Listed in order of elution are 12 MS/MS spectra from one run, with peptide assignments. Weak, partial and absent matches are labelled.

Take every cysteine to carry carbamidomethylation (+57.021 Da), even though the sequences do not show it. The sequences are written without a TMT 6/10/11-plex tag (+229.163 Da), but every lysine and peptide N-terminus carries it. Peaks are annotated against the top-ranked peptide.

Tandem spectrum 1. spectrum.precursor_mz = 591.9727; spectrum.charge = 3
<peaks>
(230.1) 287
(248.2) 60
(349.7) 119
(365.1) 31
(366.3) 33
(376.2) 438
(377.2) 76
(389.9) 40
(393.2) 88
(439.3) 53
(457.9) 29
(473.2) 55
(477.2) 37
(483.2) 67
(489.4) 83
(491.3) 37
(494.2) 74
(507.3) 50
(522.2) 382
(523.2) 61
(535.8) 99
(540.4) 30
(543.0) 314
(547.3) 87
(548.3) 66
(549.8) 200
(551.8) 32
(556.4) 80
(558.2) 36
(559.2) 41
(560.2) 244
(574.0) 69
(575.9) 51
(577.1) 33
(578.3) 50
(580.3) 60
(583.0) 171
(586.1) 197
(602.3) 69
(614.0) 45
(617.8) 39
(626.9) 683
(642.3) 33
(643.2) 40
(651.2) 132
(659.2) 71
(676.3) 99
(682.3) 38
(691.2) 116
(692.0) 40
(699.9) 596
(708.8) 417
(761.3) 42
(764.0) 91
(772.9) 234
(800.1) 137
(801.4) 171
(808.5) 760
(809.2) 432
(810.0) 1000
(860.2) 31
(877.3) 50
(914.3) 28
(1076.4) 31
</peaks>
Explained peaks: 376.2 [y1], 491.3 [y2], 676.3 [y4], 914.3 [y6], 457.9 [y6++], 507.3 [y7++], 543.0 [y8++], 578.3 [y9++], 626.9 [y10++], 691.2 [y11++], 393.2 [b1], 522.2 [b2], 761.3 [b5], 549.8 [b8++], 614.0 [b9++], 642.3 [b10++], 699.9 [b11++], 473.2 [y2-H2O], 365.1 [a1], 494.2 [a2], 586.1 [precursor-H2O+++], 377.2 [y1 13C], 523.2 [b2 13C]
Sequences that fit: {"YEPAAVSEQGDK with a sodium ion in place of a proton (+21.982 Da); the site is not settled": "high"}
Protein: Sodium/potassium-transporting ATPase subunit alpha-1 (ATP1A1, P05023)

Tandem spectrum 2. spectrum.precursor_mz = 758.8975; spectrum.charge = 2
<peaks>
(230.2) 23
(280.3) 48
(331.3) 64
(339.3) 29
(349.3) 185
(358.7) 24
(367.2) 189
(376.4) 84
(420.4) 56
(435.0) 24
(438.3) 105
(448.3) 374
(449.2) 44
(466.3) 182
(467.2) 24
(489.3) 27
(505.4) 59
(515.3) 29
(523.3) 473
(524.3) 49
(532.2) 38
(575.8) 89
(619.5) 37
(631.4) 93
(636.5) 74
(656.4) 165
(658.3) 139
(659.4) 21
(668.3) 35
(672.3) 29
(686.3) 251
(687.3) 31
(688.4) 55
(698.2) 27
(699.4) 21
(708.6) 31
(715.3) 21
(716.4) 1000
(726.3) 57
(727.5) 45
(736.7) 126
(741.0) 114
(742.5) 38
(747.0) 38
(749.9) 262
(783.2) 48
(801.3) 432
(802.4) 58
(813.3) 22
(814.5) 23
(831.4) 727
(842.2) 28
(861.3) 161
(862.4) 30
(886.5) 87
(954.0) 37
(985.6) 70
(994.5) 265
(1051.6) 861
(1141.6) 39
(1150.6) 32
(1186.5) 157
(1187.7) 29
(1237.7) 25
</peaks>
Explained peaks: 532.2 [y4], 631.4 [y5], 861.3 [y7], 1186.5 [y10], 331.3 [b1], 656.4 [b4], 886.5 [b6], 985.6 [b7], 515.3 [y4-NH3], 523.3 [b3-H2O], 749.9 [precursor-H2O++], 862.4 [y7 13C], 1187.7 [y10 13C]
Sequences that fit: {"TPLDTEVPMER": "very high"}
Modifications: only the fixed ones | Formula: C62[13C]4H110N15[15N]O22S | Calculated mass: 1515.7806 Da | Explained intensity: 21% | Bond coverage: 4 of 10 | Protein: Pyruvate carboxylase, mitochondrial (PC, P11498) | Specificity: one end was not made by the enzyme

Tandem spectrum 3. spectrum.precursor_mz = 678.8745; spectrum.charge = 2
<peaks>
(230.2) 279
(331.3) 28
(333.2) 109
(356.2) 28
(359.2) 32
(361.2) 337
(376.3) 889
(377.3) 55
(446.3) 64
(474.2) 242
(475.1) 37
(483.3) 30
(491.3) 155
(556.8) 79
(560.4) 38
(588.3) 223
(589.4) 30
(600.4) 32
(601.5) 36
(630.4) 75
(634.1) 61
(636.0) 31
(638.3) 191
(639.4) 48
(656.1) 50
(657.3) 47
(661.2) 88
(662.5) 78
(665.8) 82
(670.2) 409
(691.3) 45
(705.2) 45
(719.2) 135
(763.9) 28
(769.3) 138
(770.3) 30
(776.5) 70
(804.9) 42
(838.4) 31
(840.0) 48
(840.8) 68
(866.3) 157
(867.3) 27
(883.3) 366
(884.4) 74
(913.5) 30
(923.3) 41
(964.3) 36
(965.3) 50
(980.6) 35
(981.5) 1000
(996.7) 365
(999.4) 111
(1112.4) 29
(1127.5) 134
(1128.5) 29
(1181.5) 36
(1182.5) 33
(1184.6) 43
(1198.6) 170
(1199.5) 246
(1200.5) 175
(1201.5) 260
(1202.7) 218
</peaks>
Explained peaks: 376.3 [y1], 491.3 [y2], 638.3 [y3], 769.3 [y4], 883.3 [y5], 996.7 [y6], 361.2 [b1], 474.2 [b2], 588.3 [b3], 719.2 [b4], 866.3 [b5], 981.5 [b6], 359.2 [y1-NH3], 964.3 [b6-NH3], 333.2 [a1], 446.3 [a2], 560.4 [a3], 691.3 [a4], 838.4 [a5], 670.2 [precursor-H2O++], 377.3 [y1 13C], 475.1 [b2 13C], 589.4 [b3 13C], 639.4 [y3 13C], 770.3 [y4 13C], 867.3 [b5 13C], 884.4 [y5 13C]
Sequences that fit: {"MINMFDK": "very high"}
Modifications: only the fixed ones | Formula: C55[13C]8H103N11[15N]2O15S2 | Calculated mass: 1355.7347 Da | Explained intensity: 64% | Bond coverage: 6 of 6 | Protein: Peflin (PEF1, Q9UBV8) | Specificity: one end was not made by the enzyme

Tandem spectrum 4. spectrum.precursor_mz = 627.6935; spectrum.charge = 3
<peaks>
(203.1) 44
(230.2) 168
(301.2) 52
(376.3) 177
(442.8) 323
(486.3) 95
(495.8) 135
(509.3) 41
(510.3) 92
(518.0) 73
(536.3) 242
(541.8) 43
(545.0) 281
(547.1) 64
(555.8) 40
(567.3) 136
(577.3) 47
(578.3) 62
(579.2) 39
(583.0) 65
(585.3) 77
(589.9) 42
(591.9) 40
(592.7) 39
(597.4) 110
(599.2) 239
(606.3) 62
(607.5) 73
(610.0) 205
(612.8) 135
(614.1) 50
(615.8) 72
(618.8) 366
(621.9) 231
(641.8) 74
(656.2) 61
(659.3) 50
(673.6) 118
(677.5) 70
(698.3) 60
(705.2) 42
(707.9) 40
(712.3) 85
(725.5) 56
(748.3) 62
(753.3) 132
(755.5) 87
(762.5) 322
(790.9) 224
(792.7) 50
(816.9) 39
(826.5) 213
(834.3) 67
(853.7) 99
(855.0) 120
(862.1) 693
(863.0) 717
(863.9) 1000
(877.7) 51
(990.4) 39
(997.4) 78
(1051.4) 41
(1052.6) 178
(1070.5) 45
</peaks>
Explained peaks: 376.3 [y1], 536.3 [y2], 748.3 [y4], 1070.5 [y7], 585.3 [y8++], 641.8 [y9++], 698.3 [y10++], 755.5 [y11++], 790.9 [y12++], 301.2 [b1], 486.3 [b3], 599.2 [b4], 712.3 [b5], 510.3 [b8++], 567.3 [b9++], 673.6 [b11++], 753.3 [b12++], 621.9 [precursor-H2O+++]
Sequences that fit: {"AANILVGENLVCK, carrying a sodium ion in place of a proton (+21.982 Da) at an undetermined site": "high"}

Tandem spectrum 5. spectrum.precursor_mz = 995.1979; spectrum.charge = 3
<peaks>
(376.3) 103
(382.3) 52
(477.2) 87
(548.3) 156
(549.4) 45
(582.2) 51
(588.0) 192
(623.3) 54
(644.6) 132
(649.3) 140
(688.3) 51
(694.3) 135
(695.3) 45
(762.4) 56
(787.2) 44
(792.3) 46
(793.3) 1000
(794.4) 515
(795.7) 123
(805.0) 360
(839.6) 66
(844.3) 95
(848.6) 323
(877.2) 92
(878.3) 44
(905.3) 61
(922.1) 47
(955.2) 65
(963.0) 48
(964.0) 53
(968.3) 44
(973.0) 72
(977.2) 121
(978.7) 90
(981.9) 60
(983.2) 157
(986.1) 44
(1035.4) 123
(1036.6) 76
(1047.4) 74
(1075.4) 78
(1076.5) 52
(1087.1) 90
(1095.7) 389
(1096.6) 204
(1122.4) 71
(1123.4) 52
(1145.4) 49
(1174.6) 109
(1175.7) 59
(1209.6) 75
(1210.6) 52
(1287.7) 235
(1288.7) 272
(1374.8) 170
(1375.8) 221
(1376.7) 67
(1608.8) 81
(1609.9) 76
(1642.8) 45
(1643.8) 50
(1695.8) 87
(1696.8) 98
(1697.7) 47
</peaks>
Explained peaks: 376.3 [y1], 548.3 [y3], 649.3 [y4], 762.4 [y5], 877.2 [y6], 978.7 [y7], 1035.4 [y8], 1122.4 [y9], 1209.6 [y10], 1608.8 [y14], 805.0 [y14++], 1695.8 [y15], 848.6 [y15++], 1095.7 [y20++], 623.3 [b3], 694.3 [b4], 793.3 [b5], 1075.4 [b8], 1174.6 [b9], 588.0 [b9++], 1287.7 [b10], 644.6 [b10++], 1374.8 [b11], 844.3 [b14++], 922.1 [b16-H2O++], 549.4 [y3 13C], 695.3 [b4 13C], 794.4 [b5 13C], 878.3 [y6 13C], 1036.6 [y8 13C], 1076.5 [b8 13C], 1123.4 [y9 13C], 1175.7 [b9 13C], 1210.6 [y10 13C], 1609.9 [y14 13C], 1696.8 [y15 13C]
Sequences that fit: {"FFVAVPGQVISPQSSSSGTDLTGDK picked at isotope +1": "moderate", "FFVAVPGQ(+0.98)VISPQSSSSGTDLTGDK": "very low"}
Protein: C-Jun-amino-terminal kinase-interacting protein 4 (SPAG9, O60271)

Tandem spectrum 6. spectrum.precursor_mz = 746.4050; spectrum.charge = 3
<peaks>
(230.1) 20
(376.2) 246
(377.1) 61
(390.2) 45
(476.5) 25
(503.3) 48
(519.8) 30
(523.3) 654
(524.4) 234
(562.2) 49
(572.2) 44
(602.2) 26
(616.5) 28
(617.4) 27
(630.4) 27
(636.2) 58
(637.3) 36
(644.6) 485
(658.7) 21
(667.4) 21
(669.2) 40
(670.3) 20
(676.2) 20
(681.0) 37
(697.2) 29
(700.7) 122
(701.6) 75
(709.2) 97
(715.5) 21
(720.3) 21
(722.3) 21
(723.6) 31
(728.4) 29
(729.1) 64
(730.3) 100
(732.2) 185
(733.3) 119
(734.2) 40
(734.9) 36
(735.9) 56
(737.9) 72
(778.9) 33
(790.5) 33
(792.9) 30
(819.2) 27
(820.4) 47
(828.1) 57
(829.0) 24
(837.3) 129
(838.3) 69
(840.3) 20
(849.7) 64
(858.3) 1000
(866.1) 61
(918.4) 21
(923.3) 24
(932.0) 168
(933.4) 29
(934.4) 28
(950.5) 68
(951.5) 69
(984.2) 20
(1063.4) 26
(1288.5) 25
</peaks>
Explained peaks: 376.2 [y1], 523.3 [y2], 636.2 [y3], 837.3 [y5], 950.5 [y6], 1063.4 [y7], 572.2 [b3], 732.2 [b4], 644.6 [b10++], 700.7 [b11++], 858.3 [b14++], 820.4 [y5-NH3], 377.1 [y1 13C], 524.4 [y2 13C], 838.3 [y5 13C]
Sequences that fit: {"NN(+0.98)LCPSGSNIISNLFK": "low", "N(+0.98)NLCPSGSNIISNLFK": "low"}
The peaks do not settle the modification site.
Protein: CD81 antigen (CD81, P60033)

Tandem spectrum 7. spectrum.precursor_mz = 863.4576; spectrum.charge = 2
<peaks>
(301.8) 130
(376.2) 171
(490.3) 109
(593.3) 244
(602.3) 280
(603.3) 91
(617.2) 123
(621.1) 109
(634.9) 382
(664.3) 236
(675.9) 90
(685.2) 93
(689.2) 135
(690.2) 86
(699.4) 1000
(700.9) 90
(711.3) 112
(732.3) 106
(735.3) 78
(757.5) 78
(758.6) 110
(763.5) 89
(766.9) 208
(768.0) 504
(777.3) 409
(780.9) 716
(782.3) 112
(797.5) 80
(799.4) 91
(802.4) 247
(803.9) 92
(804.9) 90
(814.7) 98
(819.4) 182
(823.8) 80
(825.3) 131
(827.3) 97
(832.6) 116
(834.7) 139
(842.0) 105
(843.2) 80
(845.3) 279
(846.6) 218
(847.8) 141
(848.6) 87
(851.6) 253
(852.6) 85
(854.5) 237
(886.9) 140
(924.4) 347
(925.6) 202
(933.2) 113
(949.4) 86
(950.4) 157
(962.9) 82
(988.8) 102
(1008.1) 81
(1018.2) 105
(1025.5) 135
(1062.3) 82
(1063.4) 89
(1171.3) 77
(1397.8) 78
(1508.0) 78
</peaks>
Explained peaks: 949.4 [y7], 1062.3 [y8], 593.3 [b3], 664.3 [b4], 777.3 [b5], 924.4 [b6], 1025.5 [b7], 634.9 [b9++], 1397.8 [b10], 699.4 [b10++], 780.9 [b11++], 854.5 [precursor-H2O++]
Sequences that fit: {"HLIALFTQDEYF": "very high"}
Modifications: only the fixed ones | Formula: C80[13C]4H121N16[15N]O22 | Calculated mass: 1724.8977 Da | Explained intensity: 37% | Bond coverage: 8 of 11 | Protein: Insulin receptor substrate 4 (IRS4, O14654) | Specificity: one end was not made by the enzyme

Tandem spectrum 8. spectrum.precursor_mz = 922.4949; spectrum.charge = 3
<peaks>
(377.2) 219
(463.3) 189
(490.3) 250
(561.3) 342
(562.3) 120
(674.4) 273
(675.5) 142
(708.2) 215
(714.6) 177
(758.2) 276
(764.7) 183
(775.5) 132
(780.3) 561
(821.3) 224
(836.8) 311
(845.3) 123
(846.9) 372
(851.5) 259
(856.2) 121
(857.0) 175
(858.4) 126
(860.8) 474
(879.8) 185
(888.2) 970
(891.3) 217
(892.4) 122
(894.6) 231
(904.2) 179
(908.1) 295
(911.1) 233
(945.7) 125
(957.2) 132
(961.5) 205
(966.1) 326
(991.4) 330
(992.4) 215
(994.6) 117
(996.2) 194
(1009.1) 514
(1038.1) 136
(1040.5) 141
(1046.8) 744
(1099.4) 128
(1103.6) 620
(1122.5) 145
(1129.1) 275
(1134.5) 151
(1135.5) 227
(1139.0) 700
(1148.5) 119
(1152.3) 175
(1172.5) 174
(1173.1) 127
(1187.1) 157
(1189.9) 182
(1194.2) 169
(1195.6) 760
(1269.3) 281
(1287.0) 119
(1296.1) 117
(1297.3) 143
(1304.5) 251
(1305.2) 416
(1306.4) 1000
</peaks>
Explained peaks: 463.3 [y2], 891.3 [y6], 945.7 [y14++], 996.2 [y15++], 1046.8 [y16++], 1139.0 [y18++], 377.2 [b1], 490.3 [b2], 561.3 [b3], 674.4 [b4], 775.5 [b5], 708.2 [b10++], 764.7 [b11++], 1152.3 [b18++], 858.4 [b6-H2O], 1195.6 [b19++ or y19++], 562.3 [b3 13C], 675.5 [b4 13C], 892.4 [y6 13C]
Sequences that fit: {"FLAITTDCLQLLAYGNQESK with a sodium ion in place of a proton (+21.982 Da) (unlocalised)": "low", "FLAITTDCLQILAYGNQESK, carrying a sodium ion in place of a proton (+21.982 Da) at an undetermined site": "low"}
Mass alone cannot separate the I and L versions.

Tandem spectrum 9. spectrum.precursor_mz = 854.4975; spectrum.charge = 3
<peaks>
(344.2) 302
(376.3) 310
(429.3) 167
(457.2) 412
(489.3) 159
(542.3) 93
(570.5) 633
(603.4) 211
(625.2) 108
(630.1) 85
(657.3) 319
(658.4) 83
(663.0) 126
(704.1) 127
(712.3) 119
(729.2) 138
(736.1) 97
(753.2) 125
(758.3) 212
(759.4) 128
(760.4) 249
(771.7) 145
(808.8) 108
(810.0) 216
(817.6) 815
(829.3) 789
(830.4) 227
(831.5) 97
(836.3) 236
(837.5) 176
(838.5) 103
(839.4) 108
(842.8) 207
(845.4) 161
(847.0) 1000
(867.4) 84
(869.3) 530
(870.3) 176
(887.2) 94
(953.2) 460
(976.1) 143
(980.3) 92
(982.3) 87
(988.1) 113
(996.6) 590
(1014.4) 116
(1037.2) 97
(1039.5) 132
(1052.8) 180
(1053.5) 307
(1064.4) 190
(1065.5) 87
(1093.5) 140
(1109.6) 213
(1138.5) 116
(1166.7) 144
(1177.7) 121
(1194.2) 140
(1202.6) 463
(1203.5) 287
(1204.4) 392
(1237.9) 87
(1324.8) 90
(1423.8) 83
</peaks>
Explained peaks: 376.3 [y1], 489.3 [y2], 603.4 [y3], 1064.4 [y7], 1177.7 [y8], 1324.8 [y9], 663.0 [y9++], 1423.8 [y10], 712.3 [y10++], 847.0 [y13++], 953.2 [y15++], 996.6 [y16++], 1053.5 [y17++], 1109.6 [y18++], 344.2 [b1], 457.2 [b2], 657.3 [b4], 869.3 [b6], 1039.5 [b8], 1138.5 [b9], 980.3 [b16++], 1037.2 [b17++], 1093.5 [b18++], 429.3 [a2], 542.3 [a3], 658.4 [b4 13C], 870.3 [b6 13C], 1065.5 [y7 13C]
Sequences that fit: {"NLISPDLGVVFLNVPENLK, carrying a sodium ion in place of a proton (+21.982 Da) at an undetermined site": "high"}
Protein: Microtubule-associated protein 1B (MAP1B, P46821)

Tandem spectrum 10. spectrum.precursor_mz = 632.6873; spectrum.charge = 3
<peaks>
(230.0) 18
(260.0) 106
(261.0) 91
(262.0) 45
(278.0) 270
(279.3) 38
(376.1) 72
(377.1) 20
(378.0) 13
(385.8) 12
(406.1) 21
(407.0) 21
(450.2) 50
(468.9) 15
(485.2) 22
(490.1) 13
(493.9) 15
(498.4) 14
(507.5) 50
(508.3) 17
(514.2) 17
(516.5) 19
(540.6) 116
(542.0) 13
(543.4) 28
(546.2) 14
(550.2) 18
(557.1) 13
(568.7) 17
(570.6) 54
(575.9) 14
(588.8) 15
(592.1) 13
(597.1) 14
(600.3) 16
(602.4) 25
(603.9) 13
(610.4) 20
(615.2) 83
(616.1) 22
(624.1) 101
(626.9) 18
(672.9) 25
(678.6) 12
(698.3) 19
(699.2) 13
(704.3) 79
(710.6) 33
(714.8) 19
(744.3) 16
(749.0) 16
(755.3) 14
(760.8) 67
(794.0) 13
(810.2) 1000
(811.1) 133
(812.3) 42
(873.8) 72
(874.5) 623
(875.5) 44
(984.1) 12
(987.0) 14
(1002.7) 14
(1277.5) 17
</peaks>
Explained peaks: 278.0 [y2], 406.1 [y7++], 543.4 [b8++], 704.3 [b11++], 810.2 [b13++], 874.5 [b14++], 260.0 [y2-H2O]
Sequences that fit: {"ITLDAQDVLAHLVQM": "very high"}
Modifications: only the fixed ones | Formula: C81[13C]4H143N20[15N]O25S | Calculated mass: 1895.0389 Da | Explained intensity: 55% | Bond coverage: 4 of 14 | Protein: Afadin (AFDN, P55196) | Specificity: one end was not made by the enzyme

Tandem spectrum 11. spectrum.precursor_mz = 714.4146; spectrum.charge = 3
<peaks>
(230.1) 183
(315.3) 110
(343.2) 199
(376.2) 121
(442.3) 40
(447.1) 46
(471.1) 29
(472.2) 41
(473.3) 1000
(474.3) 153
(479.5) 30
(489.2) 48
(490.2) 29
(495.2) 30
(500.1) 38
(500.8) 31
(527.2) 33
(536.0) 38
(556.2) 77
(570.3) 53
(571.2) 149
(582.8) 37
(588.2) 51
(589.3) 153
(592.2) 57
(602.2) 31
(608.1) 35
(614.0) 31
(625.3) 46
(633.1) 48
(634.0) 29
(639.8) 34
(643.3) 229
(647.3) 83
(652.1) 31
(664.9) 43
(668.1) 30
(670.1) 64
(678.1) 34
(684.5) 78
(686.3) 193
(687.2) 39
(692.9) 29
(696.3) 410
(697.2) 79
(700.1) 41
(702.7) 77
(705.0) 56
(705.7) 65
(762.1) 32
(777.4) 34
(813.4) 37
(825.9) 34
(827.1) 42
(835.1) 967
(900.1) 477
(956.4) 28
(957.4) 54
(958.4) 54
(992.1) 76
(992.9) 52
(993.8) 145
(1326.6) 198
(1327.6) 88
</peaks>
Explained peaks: 376.2 [y1], 473.3 [y2], 588.2 [y3], 664.9 [y9++], 900.1 [y13++], 343.2 [b1], 813.4 [b5], 582.8 [b8++], 647.3 [b9++], 777.4 [b11++], 835.1 [b12++], 571.2 [y3-NH3], 315.3 [a1], 474.3 [y2 13C]
Sequences that fit: {"IPFIILSEEFIDPK + a sodium ion in place of a proton (+21.982 Da) (site open)": "high"}
Protein: Vang-like protein 1 (VANGL1, Q8TAA9)

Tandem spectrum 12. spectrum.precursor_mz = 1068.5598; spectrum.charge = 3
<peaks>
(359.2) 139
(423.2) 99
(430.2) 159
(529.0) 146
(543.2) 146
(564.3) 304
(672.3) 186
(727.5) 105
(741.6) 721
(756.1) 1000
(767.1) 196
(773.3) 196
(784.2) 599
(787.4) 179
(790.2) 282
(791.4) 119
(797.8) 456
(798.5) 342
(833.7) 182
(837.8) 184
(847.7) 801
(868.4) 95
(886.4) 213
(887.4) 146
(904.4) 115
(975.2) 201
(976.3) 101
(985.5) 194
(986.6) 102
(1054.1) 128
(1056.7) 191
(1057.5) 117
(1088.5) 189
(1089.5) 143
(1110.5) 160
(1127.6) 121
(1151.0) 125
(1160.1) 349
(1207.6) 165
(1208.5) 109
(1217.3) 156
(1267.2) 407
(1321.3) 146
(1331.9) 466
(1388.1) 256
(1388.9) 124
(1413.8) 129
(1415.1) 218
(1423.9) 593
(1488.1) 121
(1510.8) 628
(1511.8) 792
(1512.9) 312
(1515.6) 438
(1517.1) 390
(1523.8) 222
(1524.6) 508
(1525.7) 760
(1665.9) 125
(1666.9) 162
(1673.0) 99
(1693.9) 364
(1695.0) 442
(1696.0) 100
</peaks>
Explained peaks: none made
Sequences that fit: unassigned

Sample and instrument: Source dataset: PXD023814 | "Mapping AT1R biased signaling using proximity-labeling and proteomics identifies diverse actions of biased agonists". In terms of species, the sample is from Homo sapiens. The study maps proteins near the angiotensin II type 1 receptor (AT1R) after stimulation with six ligands of different bias (full agonist, partial agonist, G protein-biased and beta-arrestin-biased agonists) at 90 s, 10 min and 60 min, using APEX peroxidase proximity labeling in receptor-overexpressing cells. Biotinylated proteins were enriched and quantified by multiplexed TMT proteomics, with four independent experiments per time point. Recorded for this sample: material: cells (streptavidin-enriched proximity-labeled proteins); genotype: doxycycline-inducible AT1R-APEX overexpression; extract: biotin-streptavidin enrichment; method: TMT multiplexed labeling, Orbitrap. Cleaved with trypsin. Fragmentation used: CID. Expect fragment mass errors of up to 0.5 m/z.